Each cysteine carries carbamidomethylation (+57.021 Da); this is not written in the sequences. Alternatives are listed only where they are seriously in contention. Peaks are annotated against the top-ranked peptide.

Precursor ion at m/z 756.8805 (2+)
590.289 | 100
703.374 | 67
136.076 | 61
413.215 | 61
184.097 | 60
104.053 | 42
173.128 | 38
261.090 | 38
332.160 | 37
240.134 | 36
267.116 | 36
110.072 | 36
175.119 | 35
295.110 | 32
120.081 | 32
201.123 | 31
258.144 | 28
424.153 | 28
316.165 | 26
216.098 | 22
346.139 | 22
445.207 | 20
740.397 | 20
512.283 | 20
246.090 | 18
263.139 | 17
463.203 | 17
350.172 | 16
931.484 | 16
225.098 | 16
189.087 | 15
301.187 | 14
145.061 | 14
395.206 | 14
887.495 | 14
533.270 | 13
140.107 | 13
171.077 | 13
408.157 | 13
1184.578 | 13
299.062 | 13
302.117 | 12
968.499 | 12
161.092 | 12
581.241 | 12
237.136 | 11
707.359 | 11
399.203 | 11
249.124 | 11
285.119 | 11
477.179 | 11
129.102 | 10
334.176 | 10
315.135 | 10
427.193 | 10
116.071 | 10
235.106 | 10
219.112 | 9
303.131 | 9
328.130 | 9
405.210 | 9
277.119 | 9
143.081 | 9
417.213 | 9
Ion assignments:
413.215 y4
512.283 y5
740.397 y7
968.499 y8
1184.578 y10
201.123 b2
258.144 b3
395.206 y4-H2O
240.134 b3-H2O
173.128 a2
216.098 int. SGA
303.131 int. SGAS
110.072 immonium H
Candidate: ISGASEK(+100.02)DIVHSGL
ID confidence: good, 90%
Modifications: succinylation on K7
Molecular formula: C64H105N17O25
Theoretical neutral mass: 1511.7468 Da
Matched intensity: 24%
Bond coverage: 7 of 13
Protein match: Glutamate dehydrogenase 1, mitochondrial (Glud1, P26443)
Position in protein: 497-510

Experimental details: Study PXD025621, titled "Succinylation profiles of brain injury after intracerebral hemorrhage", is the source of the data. The biological source of the sample is Mus musculus. Brain tissue lysed in urea buffer with nicotinamide and trichostatin A, trypsin-digested, succinyllysine peptides enriched with antibody beads, C18 ZipTip desalting; EASY-nLC 1200 reverse-phase gradient, Q Exactive HF(-X) data-dependent HCD, label-free quantification. Sample conditions: strain: C57BL/6; material: brain tissue; treatment: sham (saline injection); time: 3 days after surgery; extract: succinyllysine-enriched peptides. Proteolytic enzyme: trypsin. Fragment spectra were generated by HCD and measured on Q Exactive HF.